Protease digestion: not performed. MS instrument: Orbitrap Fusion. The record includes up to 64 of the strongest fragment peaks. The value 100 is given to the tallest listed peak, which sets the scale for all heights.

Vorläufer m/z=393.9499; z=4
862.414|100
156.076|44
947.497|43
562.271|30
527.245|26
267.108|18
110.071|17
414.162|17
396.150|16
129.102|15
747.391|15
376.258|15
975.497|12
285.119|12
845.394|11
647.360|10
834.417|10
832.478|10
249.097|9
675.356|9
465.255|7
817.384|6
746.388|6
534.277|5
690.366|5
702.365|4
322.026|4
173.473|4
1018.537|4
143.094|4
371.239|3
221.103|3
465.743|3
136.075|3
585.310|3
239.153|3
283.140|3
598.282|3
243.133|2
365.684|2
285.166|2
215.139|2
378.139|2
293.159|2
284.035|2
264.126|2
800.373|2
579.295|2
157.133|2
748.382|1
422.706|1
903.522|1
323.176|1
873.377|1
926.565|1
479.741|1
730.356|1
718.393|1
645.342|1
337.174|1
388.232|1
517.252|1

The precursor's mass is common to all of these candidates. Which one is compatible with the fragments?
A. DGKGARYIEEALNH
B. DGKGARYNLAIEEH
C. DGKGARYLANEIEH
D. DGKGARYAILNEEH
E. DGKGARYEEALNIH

B, DGKGARYNLAIEEH. Matched fragment ions of the b and y series: 4 for A, 10 for B, 7 for C, 6 for D and 4 for E.

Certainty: 99%
Annotation: 156.076 y1; 285.119 y2; 414.162 y3; 527.245 y4; 264.126 y4^2+; 598.282 y5; 585.310 b6; 293.159 b6^2+; 862.414 b8; 975.497 b9; 267.108 y2-H2O; 396.150 y3-H2O; 283.140 b3-H2O; 730.356 b7-H2O; 365.684 b7-H2O^2+; 845.394 b8-NH3; 422.706 b8-H2O^2+; 479.741 b9-NH3^2+; 834.417 a8; 947.497 a9; 215.139 internal-IE-CO; 243.133 internal-IE; 285.166 internal-GAR; 110.071 imm(H); 136.075 imm(Y)